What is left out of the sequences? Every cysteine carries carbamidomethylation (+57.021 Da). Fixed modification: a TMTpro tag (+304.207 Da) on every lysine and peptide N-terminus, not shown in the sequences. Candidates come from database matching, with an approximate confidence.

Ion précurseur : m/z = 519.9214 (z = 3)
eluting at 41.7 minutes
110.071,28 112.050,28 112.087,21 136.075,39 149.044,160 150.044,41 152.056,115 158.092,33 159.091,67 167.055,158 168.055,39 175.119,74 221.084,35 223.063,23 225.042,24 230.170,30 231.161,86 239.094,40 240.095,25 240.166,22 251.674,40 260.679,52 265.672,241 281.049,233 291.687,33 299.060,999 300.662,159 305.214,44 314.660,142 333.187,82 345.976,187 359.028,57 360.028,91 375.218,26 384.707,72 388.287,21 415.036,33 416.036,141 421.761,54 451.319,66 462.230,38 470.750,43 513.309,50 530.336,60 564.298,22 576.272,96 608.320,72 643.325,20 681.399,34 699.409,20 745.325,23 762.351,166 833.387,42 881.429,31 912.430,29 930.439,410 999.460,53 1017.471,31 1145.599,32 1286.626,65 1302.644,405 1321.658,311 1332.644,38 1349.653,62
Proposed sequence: RS(ph)PAWNETGR, 99%
Molecular formula: C57[13C]7H102N19[15N]2O22P | Precursor mass error: +0.1 ppm | Bond coverage: 8 of 9 | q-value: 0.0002 | From protein: Trinucleotide repeat-containing gene 6B protein (Tnrc6b, Q8BKI2) | Protein positions: 839-848 | Protein's organism: Mus musculus | Measured neutral mass: 1556.742 Da | Order taken from the database: T8-G9
Assigned peaks: {"112.087": "immonium R-NH3", "158.092": "y1-NH3", "159.091": "immonium W", "175.119": "y1", "231.161": "b1(2+)", "265.672": "b2-H3PO4(2+)", "305.214": "intact tag", "314.660": "b2(2+)", "333.187": "y3", "462.230": "y4", "530.336": "b2-H3PO4", "564.298": "b7-H3PO4(2+)", "576.272": "y5", "745.325": "y6-NH3", "762.351": "y6", "833.387": "y7", "912.430": "y8-H2O", "930.439": "y8", "999.460": "y9-H3PO4"}

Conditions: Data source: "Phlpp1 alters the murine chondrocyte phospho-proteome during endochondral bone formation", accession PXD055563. Sampled organism(s): Mus musculus. For digestion, trypsin was used. Instrument used: Orbitrap Fusion Lumos.